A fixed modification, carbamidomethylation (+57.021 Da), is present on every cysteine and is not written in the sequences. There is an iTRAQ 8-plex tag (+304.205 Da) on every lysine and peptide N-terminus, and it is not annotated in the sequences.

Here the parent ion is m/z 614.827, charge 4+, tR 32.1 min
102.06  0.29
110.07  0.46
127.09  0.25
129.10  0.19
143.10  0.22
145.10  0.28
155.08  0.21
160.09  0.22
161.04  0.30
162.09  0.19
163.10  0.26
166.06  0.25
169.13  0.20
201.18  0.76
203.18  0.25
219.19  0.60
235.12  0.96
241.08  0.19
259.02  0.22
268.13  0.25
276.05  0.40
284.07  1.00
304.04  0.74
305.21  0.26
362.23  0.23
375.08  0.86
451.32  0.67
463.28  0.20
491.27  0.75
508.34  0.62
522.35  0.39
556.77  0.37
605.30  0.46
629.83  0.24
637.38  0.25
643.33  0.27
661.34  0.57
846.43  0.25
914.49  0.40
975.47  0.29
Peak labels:
102.06 immonium E
268.13 int P(+15.99)GP
305.21 tag ion
362.23 b1
451.32 y1
463.28 a2
491.27 b2
508.34 y2
629.83 y10^2
637.38 y3
643.33 b4-H2O
661.34 b4
914.49 b7
Proposed peptides:
#1 GEP(+15.99)GPVGVQGPP(+15.99)GPAGEEGK [doubtful]
Precursor neutral mass: 2455.279 Da

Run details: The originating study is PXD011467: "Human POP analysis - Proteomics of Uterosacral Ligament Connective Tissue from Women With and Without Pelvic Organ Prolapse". This sample is of Homo sapiens origin. Sample details: material: uterosacral ligament connective tissue. Protease used: trypsin. Spectrometer: Q Exactive.